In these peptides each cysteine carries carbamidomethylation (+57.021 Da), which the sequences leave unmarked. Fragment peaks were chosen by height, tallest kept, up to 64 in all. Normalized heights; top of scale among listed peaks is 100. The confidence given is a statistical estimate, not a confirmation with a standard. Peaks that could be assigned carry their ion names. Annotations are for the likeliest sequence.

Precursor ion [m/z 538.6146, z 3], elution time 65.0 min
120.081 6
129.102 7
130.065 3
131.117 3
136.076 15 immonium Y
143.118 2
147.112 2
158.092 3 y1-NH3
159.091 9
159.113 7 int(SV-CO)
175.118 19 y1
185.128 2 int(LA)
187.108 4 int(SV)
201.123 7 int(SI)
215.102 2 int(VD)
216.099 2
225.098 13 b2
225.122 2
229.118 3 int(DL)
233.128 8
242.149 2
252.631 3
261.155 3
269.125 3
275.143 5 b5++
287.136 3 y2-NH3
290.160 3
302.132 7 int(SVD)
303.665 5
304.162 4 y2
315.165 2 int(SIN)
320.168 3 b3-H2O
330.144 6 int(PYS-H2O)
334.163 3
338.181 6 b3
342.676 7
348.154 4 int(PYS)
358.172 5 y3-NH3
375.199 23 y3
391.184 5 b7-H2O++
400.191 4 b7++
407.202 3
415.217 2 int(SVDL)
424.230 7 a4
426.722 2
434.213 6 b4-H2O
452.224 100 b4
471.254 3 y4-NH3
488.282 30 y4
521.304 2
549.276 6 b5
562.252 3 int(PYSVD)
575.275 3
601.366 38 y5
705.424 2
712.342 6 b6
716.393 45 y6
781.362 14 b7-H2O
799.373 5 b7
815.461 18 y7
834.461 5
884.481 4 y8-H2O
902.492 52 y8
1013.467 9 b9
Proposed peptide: HSINPYSVDLLAER
P(correct): 0.99
Chemical formula: C71H112N20O23
Calculated mass: 1612.8209 Da
Error: +0.7 ppm
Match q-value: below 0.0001
Source protein: Histidinol-phosphate aminotransferase (hisC, Q8DTQ4)

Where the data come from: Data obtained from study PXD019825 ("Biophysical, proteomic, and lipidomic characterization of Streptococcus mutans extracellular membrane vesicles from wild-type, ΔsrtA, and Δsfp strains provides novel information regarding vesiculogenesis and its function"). The specimen is from Streptococcus mutans serotype C. Experimental condition: material: cytoplasmic membrane; medium: Terleckyj defined medium; genotype: wild type. The proteins were cleaved with trypsin. Tandem mass spectra were obtained on Q Exactive HF.